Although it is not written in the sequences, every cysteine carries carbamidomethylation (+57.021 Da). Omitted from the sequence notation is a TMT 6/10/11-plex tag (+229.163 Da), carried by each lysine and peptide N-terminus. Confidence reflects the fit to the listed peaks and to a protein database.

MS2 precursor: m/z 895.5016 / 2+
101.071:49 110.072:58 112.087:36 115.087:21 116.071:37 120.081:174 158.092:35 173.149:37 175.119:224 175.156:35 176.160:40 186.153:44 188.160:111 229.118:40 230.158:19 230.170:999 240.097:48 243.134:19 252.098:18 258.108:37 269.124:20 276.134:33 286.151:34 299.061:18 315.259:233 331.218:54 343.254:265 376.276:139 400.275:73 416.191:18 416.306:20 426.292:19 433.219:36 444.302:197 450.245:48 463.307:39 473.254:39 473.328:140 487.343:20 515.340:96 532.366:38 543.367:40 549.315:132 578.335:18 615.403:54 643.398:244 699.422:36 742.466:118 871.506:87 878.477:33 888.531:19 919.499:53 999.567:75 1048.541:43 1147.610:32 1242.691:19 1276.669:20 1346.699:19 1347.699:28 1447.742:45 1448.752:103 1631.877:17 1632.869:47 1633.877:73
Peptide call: LTAQVEQLEVFQR - 0.99
Chemical formula: C77[13C]4H133N20[15N]O24
Theoretical neutral mass: 1788.9937 Da
Mass error: -2.8 ppm
Intensity explained: 72%
Bond coverage: 10 of 12
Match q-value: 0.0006
Source protein: Nuclear mitotic apparatus protein 1 (Numa1, F6ZQA3)
Species: Mus musculus
Precursor neutral mass: 1788.989 Da
Residues whose order the peaks leave open: L8-E9, F11-Q12
Ions assigned:
101.071: imm(Q)
112.087: imm(R-NH3)
120.081: imm(F)
158.092: y1-NH3
175.119: y1
229.118: int. VE
230.170: tag ion
240.097: int. EQ-H2O
243.134: int. LE
258.108: int. EQ
276.134: int. FQ
286.151: y2-NH3
315.259: a1
343.254: b1
416.306: a2
426.292: b2-H2O
433.219: y3-NH3
444.302: b2
450.245: y3
487.343: a3
515.340: b3
549.315: y4
615.403: a4
643.398: b4
742.466: b5
871.506: b6
919.499: y7
999.567: b7
1048.541: y8
1147.610: y9
1346.699: y11
1347.699: y11 13C
1447.742: y12

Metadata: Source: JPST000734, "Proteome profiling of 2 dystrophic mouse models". Source species: Mus musculus. The digest was prepared with trypsin. The instrument in this experiment was Q Exactive; ions were fragmented by HCD.